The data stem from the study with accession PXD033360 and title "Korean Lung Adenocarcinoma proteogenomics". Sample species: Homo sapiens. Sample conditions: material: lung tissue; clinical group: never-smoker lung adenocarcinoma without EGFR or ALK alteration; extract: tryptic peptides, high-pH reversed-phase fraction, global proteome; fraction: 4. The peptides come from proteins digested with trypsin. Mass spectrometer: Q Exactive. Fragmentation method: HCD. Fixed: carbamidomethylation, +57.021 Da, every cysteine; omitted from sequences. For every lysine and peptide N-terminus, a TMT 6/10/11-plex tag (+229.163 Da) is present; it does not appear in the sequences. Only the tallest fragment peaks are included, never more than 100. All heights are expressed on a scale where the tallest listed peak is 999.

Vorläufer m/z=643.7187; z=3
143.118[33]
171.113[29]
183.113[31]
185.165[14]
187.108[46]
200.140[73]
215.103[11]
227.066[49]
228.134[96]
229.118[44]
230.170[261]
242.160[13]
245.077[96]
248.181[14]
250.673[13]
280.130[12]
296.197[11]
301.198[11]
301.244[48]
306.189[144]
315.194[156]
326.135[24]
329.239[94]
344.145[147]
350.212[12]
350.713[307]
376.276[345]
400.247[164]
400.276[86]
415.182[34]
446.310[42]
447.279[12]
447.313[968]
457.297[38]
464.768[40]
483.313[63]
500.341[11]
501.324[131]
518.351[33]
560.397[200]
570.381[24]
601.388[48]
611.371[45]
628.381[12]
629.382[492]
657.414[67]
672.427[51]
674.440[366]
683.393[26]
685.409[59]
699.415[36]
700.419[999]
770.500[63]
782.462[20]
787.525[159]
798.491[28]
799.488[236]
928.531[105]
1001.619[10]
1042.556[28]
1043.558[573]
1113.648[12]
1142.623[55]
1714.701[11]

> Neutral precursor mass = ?
1928.134 Da, where the mass equals 3 times (m/z − 1.00728).

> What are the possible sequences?
VATQAVEDVLNIAK [0.99]

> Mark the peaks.
internal-AV-CO at 143.118, internal-AV at 171.113, internal-DV-CO at 187.108, internal-LN-CO at 200.140, internal-DV at 215.103, internal-ED-H2O at 227.066, internal-LN at 228.134, internal-VE at 229.118, intact tag at 230.170, internal-ED at 245.077, a(1) at 301.244, internal-VED-H2O at 326.135, b(1) at 329.239, internal-VED at 344.145, y(1) at 376.276, b(2) at 400.276, internal-AVED at 415.182, y(2) at 447.313, b(3)-H2O at 483.313, b(3) at 501.324, y(3) at 560.397, a(4) at 601.388, b(4)-H2O at 611.371, b(4) at 629.382, y(4)-NH3 at 657.414, a(5) at 672.427, y(4) at 674.440, b(5)-NH3 at 683.393, b(5) at 700.419, y(5)-NH3 at 770.500, b(6)-NH3 at 782.462, y(5) at 787.525, b(6) at 799.488, b(7) at 928.531, y(7) at 1001.619, b(8) at 1043.558, b(9) at 1142.623

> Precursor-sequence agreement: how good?
The deviation from the calculated m/z of 643.7189 is -0.3 ppm.

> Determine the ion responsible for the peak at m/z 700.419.
The ion observed at m/z 700.419 is b(5). It represents the first 5 residues (VATQA), charge 1+.

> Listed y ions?
y1, y2, y3, y4, y5 and y7.

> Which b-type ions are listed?
b1, b2, b3, b4, b5, b6, b7, b8 and b9.